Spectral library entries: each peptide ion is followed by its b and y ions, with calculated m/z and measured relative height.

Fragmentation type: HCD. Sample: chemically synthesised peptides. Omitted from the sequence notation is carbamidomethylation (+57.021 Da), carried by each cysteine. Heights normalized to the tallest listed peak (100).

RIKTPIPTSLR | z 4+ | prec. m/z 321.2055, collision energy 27
mz:175.119 int:100 y1 | mz:188.121 int:7 y3^2 | mz:250.171 int:20 b4^2 | mz:270.192 int:17 b2 | mz:288.203 int:40 y2 | mz:298.698 int:43 b5^2 | mz:355.240 int:42 b6^2 | mz:375.235 int:93 y3 | mz:398.287 int:63 b3 | mz:476.283 int:38 y4 |
mz:499.335 int:11 b4 | mz:573.336 int:33 y5

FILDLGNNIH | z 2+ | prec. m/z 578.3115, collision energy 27
mz:156.077 int:13 y1 | mz:261.160 int:100 b2 | mz:269.161 int:4 y2 | mz:334.180 int:3 y6^2 | mz:374.244 int:9 b3 | mz:383.204 int:4 y3 | mz:391.693 int:1 y7^2 | mz:448.235 int:11 y8^2 | mz:489.271 int:19 b4 | mz:497.247 int:5 y4 |
mz:504.777 int:3 y9^2 | mz:554.268 int:41 y5 | mz:602.355 int:3 b5 | mz:659.376 int:1 b6 | mz:667.352 int:27 y6 | mz:773.419 int:1 b7 | mz:782.379 int:40 y7 | mz:887.462 int:1 b8 | mz:895.463 int:84 y8 | mz:1000.546 int:1 b9 |
mz:1008.547 int:3 y9

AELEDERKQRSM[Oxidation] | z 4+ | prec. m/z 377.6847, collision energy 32
mz:166.053 int:5 y1 | mz:201.087 int:27 b2 | mz:253.085 int:3 y2 | mz:409.186 int:4 y3 | mz:411.224 int:17 y6^2 | mz:475.745 int:78 y7^2 | mz:533.259 int:68 y8^2 | mz:537.245 int:8 y4 | mz:597.780 int:100 y9^2 | mz:654.322 int:7 y10^2 |
mz:665.340 int:6 y5

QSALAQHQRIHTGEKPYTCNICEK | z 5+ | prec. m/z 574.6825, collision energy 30
mz:147.113 int:80 y1 | mz:216.098 int:34 b2 | mz:276.155 int:32 y2 | mz:412.175 int:22 y6^2 | mz:436.186 int:100 y3 | mz:549.270 int:47 y4 | mz:592.757 int:29 y9^2 | mz:663.313 int:72 y5 | mz:712.010 int:50 y17^3 | mz:736.364 int:28 b19^3 |
mz:736.374 int:28 b7 | mz:757.697 int:97 y18^3 | mz:774.378 int:88 b20^3 | mz:800.361 int:69 y13^2 | mz:800.383 int:69 y19^3 | mz:823.344 int:51 y6 | mz:824.062 int:37 y20^3 | mz:924.391 int:44 y7 | mz:925.432 int:32 y15^2 | mz:1184.507 int:26 y9

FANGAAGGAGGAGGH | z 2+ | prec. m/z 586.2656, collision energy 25
mz:156.077 int:6 y1 | mz:213.098 int:2 y2 | mz:219.113 int:22 b2 | mz:270.120 int:8 y3 | mz:333.156 int:15 b3 | mz:341.157 int:4 y4 | mz:356.162 int:1 y10^2 | mz:390.177 int:13 b4 | mz:391.681 int:1 y11^2 | mz:398.178 int:6 y5 |
mz:420.191 int:1 y12^2 | mz:455.200 int:20 y6 | mz:461.214 int:18 b5 | mz:477.213 int:33 y13^2 | mz:512.731 int:7 y14^2 | mz:526.237 int:11 y7 | mz:532.251 int:10 b6 | mz:583.258 int:23 y8 | mz:589.273 int:2 b7 | mz:640.280 int:97 y9 |
mz:646.294 int:1 b8 | mz:711.317 int:100 y10 | mz:717.331 int:2 b9 | mz:774.353 int:1 b10 | mz:782.354 int:18 y11 | mz:831.374 int:1 b11 | mz:839.375 int:26 y12 | mz:902.411 int:1 b12 | mz:953.418 int:18 y13 | mz:1016.454 int:1 b14 |
mz:1024.455 int:2 y14

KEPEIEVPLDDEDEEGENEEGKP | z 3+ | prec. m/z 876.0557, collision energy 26
mz:116.071 int:41 y1 | mz:244.166 int:9 y2 | mz:258.145 int:2 b2 | mz:301.187 int:17 y3 | mz:430.230 int:13 y4 | mz:461.748 int:3 b8^2 | mz:559.272 int:4 y5 | mz:597.324 int:10 b5 | mz:673.315 int:9 y6 | mz:697.838 int:3 b12^2 |
mz:726.367 int:19 b6 | mz:819.873 int:8 b14^2 | mz:825.435 int:100 b7 | mz:859.379 int:35 y8 | mz:884.394 int:4 b15^2 | mz:901.366 int:32 y16^2 | mz:988.422 int:16 y9 | mz:1035.572 int:9 b9 | mz:1117.464 int:7 y10 | mz:1150.599 int:4 b10 |
mz:1232.491 int:5 y11 | mz:1256.048 int:4 b22^2